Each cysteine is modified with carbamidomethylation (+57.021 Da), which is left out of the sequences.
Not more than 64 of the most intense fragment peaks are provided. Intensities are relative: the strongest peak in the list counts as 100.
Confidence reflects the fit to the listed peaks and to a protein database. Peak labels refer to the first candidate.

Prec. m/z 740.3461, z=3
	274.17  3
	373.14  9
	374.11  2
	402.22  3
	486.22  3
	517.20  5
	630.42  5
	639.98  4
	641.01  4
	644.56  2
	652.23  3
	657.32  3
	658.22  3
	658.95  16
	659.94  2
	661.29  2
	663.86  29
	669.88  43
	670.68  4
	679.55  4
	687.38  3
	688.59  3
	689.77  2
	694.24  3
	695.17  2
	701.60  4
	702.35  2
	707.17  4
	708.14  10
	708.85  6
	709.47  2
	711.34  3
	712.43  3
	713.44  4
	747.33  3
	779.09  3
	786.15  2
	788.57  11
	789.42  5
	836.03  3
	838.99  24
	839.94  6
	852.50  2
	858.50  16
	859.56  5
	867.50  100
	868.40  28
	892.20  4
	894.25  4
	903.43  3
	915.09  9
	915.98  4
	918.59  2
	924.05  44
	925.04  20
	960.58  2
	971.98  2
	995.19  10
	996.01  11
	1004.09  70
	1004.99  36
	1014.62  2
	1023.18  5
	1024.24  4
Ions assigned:
274.17 → y2 +VR
402.22 → y3 +Q
517.20 → y4 +D
747.33 → y6 +TE
894.25 → y7 +M[Oxidation]
630.42 → y10^2 +HVE
658.95 → y11^2 +G
708.14 → y12^2 +V
788.57 → y13^2 +C
838.99 → y14^2 +T
867.50 → y15^2 +G
924.05 → y16^2 +L
1004.09 → y17^2 +C
669.88 → y17^3
373.14 → b3 +VLC
486.22 → b4 +L
903.43 → b8
858.50 → y15-H2O^2
915.09 → y16-H2O^2
995.19 → y17-H2O^2 or y17-NH3^2
Interpretation: VLCLGTCVGHVEM[Oxidation]TEDQVR
Probability correct: 99%
Lower-ranked matches: -
Mods: oxidation on M13; Molecular formula: C90H151N27O32S3; Calculated mass: 2218.0181 Da; Error: -0.7 ppm; Backbone bonds with an ion: 13 of 18; Observed mass: 2218.016 Da; Residues whose order the peaks leave open: V1-L2, H10-E12, T14-E15, V18-R19

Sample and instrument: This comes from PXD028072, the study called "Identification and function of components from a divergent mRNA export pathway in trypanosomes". Organism(s): Trypanosoma cruzi Dm28c. Sample details: strain: Dm28c; treatment: pull-down bait TcSub2. Digestion protease: trypsin. Which instrument? LTQ Orbitrap XL ETD. Fragments were measured at unit resolution, so match them within 0.5 m/z.